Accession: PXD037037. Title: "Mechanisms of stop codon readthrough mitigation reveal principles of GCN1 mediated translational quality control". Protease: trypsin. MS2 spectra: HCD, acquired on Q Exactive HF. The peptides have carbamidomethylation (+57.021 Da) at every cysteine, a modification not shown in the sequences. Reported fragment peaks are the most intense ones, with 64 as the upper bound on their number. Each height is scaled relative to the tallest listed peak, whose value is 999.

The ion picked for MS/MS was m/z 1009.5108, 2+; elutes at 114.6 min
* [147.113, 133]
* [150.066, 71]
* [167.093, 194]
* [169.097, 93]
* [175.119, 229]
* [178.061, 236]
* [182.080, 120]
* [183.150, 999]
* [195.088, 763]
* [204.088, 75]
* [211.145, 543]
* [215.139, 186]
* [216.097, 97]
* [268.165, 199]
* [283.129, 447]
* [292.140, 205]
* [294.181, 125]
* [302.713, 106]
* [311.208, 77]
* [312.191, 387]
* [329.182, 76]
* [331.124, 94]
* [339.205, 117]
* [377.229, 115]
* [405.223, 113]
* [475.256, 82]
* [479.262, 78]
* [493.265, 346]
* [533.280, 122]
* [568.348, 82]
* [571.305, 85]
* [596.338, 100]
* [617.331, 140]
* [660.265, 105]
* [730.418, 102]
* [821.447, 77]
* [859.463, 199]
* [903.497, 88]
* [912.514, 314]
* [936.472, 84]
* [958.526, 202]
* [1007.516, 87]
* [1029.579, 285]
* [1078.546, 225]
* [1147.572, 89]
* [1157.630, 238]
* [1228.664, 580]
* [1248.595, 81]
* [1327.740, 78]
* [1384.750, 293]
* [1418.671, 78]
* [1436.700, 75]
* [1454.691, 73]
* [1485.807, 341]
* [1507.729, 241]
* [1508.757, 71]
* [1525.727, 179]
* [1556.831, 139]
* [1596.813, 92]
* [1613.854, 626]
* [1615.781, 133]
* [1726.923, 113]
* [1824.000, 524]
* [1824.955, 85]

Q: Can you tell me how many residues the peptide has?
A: Its length is 19 residues.

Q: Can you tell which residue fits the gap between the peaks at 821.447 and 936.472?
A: The step is 115.025; aspartate (D) has residue mass 115.027 and matches it.

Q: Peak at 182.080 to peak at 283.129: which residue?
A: Gap of 101.049 observed, consistent with residue mass 101.048 for threonine (T).

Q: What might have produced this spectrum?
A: LSQIEIHDAASTTSAPITY, probability 99%

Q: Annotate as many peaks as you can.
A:
* 283.129 = y2
* 493.265 = y4
* 1507.729 = b15-H2O
* 1078.546 = b10
* 1525.727 = b15
* 182.080 = y1
* 1147.572 = b11-H2O
* 1007.516 = b9
* 571.305 = b5
* 936.472 = b8
* 475.256 = y4-H2O
* 1248.595 = b12-H2O
* 821.447 = b7
* 329.182 = b3
* 1436.700 = b14-H2O
* 1454.691 = b14
Apparently also in the isolation window: GHPIGATGVAQAVELSNQLR [z=2] - y1 175.119, b2 195.088, b3 292.140, b4 405.223, b6 533.280, y5 617.331, y6 730.418, y7 859.463, y8 958.526, y11 1228.664, y13 1384.750, y15 1556.831, y16 1613.854